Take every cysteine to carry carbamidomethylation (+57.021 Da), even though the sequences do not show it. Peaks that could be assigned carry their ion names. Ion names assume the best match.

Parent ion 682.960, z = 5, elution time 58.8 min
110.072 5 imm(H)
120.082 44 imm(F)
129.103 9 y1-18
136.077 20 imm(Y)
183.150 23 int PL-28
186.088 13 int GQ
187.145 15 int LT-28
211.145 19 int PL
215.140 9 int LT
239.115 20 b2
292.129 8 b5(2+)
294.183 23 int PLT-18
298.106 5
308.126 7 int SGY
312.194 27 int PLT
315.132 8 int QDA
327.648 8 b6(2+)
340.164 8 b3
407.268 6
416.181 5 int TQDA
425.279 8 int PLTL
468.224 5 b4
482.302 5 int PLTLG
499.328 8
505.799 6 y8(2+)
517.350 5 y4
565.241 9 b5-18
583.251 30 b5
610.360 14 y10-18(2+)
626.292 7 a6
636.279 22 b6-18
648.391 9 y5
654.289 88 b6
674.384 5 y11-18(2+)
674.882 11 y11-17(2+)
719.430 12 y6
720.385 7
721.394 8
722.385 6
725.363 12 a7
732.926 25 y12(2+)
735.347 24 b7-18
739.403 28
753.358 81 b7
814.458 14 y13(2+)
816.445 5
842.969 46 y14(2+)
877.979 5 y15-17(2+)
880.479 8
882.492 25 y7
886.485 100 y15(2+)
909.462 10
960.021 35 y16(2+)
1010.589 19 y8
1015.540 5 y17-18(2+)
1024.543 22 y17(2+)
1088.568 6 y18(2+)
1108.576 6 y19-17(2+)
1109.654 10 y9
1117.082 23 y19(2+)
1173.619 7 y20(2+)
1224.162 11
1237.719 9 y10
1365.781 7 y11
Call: THTQDAVPLTLGQEFSGYVQQVKYAMTRIK at M+1
Reliability: high
Molecular formula: C152H241N41O46S
Share of listed intensity explained: 91%
Protein match: Fumarate hydratase, mitochondrial (FH, P07954)
Residues: 234-263
Order not fixed by the main ion series: T1-H2, P8-T10, T27-K30

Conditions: The sample is from Homo sapiens. The protease here was trypsin. Fragmentation technique: HCD.